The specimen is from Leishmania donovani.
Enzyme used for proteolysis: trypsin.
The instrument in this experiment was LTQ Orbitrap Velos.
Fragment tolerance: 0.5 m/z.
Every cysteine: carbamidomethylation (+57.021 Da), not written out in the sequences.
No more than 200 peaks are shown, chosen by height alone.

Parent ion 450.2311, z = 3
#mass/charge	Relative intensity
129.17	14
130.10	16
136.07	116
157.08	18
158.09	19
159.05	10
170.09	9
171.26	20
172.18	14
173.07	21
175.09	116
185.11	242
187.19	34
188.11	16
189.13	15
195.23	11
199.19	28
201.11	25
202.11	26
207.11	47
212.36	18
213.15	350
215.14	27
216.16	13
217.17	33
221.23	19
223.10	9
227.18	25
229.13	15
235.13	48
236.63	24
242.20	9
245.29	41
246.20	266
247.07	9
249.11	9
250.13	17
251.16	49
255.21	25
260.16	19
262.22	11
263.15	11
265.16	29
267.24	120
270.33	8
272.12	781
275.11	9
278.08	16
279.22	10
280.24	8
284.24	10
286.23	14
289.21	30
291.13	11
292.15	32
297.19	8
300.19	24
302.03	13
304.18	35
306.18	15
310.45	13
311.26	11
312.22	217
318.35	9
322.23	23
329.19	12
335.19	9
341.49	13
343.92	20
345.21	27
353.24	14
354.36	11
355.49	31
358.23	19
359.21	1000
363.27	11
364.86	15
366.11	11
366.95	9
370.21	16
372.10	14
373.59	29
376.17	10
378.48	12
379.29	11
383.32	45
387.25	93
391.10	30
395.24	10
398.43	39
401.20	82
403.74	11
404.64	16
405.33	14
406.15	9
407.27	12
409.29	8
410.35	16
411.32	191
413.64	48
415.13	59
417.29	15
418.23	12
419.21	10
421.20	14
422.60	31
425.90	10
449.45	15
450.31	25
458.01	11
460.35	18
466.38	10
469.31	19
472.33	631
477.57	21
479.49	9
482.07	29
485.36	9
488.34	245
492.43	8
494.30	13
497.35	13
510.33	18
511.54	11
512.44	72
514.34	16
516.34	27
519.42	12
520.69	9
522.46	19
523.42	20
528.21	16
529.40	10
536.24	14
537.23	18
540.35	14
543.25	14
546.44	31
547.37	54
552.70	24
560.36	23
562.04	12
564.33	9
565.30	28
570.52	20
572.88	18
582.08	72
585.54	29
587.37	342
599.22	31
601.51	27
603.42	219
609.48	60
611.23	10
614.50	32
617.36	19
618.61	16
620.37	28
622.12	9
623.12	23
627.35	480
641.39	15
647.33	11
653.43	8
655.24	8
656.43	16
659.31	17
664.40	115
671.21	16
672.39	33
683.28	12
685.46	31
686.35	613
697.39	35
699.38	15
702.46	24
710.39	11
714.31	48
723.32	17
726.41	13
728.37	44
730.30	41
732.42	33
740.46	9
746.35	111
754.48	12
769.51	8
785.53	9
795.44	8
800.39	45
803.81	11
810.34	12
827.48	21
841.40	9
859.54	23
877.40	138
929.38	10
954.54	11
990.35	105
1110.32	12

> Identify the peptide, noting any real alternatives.
YQHSTEMLIAR
Conf.: firm, 99%

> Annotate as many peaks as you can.
175.09 y1, 246.20 y2, 359.21 y3, 472.33 y4, 603.42 y5, 732.42 y6, 292.15 b2, 516.34 b4, 746.35 b6, 877.40 b7, 990.35 b8, 411.32 b3-H2O, 401.20 a3, 488.34 a4, 136.07 imm Y

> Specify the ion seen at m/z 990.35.
m/z 990.35: b8, the first 8 residues (YQHSTEML), charge 1+.

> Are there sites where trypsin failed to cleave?
None present.

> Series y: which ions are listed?
y1, y2, y3, y4, y5 and y6.